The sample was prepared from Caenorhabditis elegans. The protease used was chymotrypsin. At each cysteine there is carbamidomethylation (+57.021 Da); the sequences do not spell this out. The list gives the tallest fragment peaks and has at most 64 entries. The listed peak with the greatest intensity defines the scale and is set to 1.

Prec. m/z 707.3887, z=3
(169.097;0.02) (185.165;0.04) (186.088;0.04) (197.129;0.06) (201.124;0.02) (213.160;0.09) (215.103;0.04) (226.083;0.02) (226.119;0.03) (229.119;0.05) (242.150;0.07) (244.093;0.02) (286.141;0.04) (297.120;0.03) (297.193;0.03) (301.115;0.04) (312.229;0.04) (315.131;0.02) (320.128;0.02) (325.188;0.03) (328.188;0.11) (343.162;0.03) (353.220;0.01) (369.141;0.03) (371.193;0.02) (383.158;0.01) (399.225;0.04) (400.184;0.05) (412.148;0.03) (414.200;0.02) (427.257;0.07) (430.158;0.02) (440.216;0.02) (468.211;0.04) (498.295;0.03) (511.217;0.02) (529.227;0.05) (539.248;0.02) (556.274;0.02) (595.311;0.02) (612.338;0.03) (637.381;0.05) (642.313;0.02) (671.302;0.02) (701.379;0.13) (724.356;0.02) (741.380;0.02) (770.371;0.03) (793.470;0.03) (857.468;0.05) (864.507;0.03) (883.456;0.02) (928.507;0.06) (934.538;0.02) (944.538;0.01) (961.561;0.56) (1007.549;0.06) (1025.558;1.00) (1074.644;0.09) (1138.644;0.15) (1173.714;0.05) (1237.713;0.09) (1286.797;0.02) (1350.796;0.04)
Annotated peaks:
y3 +PGM[Oxidation]	320.128
y6 +PRK	701.379
y8 +GV	857.468
y9 +A	928.507
y10 +P	1025.558
y11 +I	1138.644
y12 +V	1237.713
y13 +I	1350.796
b3 +AAV	242.150
b4 +E	371.193
b6 +NA	556.274
b7 +D	671.302
b8 +V	770.371
b9 +I	883.456
y6-64	637.381
y8-64	793.470
y9-64	864.507
y10-64	961.561
y11-64	1074.644
y12-64	1173.714
y13-64	1286.797
b5-17	468.211
b6-17	539.248
internal PA	169.097
internal VI-28	185.165
internal NA	186.088
internal VP	197.129
internal VE-28	201.124
internal VI	213.160
internal DV	215.103
internal EN-18	226.083
internal PAG	226.119
internal VE	229.119
internal EN	244.093
internal ADV	286.141
internal ENA-18	297.120
internal NAD	301.115
internal VIV	312.229
internal ENA	315.131
internal PAGV	325.188
internal DVI	328.188
internal VEN	343.162
internal ADVI	399.225
internal NADV	400.184
internal AVEN	414.200
internal DVIV	427.257
internal ENAD	430.158
Candidate peptides:
* AAVENADVIVIPAGVPRKPGM[Oxidation]	probable, 90%
* AAVENADVIVIPAGVPRKP[Oxidation]GM	outside chance, 10%
Too few site-determining ions to place the modification firmly.
Modifications: oxidation on M21 | Formula: C93H158N26O28S | Backbone bonds with an ion: 12 of 20 | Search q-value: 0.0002 | Taxon: Caenorhabditis elegans | Measured neutral mass: 2119.144 Da | Specificity: one end was not made by the enzyme